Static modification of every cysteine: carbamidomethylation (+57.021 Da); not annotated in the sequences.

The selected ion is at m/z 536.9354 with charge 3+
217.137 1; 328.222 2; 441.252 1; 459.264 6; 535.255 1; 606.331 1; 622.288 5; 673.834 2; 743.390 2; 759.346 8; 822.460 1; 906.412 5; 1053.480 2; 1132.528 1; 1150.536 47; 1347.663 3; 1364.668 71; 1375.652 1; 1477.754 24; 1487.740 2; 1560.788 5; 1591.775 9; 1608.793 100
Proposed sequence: MIK(hib)PFFHSLCDK, 0.90
Elemental formula: C74H113N17O19S2 | Theoretical neutral mass: 1607.7840 Da | Precursor error: +0.2 ppm | Intensity explained: 94% | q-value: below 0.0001 | From protein: Thioredoxin (Txn, P10639) | Residues: 37-48 | Species: Mus musculus
Identified fragments:
* 217.137 = a2
* 328.222 = internal IK(hib)
* 441.252 = b3-H2O
* 459.264 = b3
* 535.255 = y4
* 606.331 = internal K(hib)PFF
* 622.288 = y5
* 673.834 = y10-H2O 2+
* 759.346 = y6
* 906.412 = y7
* 1053.480 = y8
* 1132.528 = y9-H2O
* 1150.536 = y9
* 1347.663 = b10
* 1364.668 = y10
* 1477.754 = y11
* 1608.793 = parent

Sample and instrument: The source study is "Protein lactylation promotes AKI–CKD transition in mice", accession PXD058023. The sample is from Mus musculus. The sample: material: kidney. Proteins were digested with trypsin. Acquisition instrument: timsTOF Pro. Fragment peaks have been charge-reduced to 1+ wherever their charge could be determined.